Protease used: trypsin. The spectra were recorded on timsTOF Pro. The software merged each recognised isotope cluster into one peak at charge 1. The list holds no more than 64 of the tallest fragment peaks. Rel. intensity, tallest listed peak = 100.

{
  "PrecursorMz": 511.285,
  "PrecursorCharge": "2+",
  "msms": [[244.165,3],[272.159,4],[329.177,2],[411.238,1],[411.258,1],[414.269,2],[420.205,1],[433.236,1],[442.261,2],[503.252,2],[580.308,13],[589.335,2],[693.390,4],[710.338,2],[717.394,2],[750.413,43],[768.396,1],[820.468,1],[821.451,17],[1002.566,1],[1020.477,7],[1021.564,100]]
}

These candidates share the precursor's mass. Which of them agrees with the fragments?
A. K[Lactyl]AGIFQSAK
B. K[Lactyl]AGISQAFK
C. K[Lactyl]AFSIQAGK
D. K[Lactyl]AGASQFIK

It's A: K[Lactyl]AGIFQSAK.

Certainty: fairly high
Peak annotations: 433.236 y4, 580.308 y5, 693.390 y6, 750.413 y7, 821.451 y8, 272.159 b2, 329.177 b3, 442.261 b4, 589.335 b5, 717.394 b6, 244.165 a2, 414.269 a4, 1021.564 p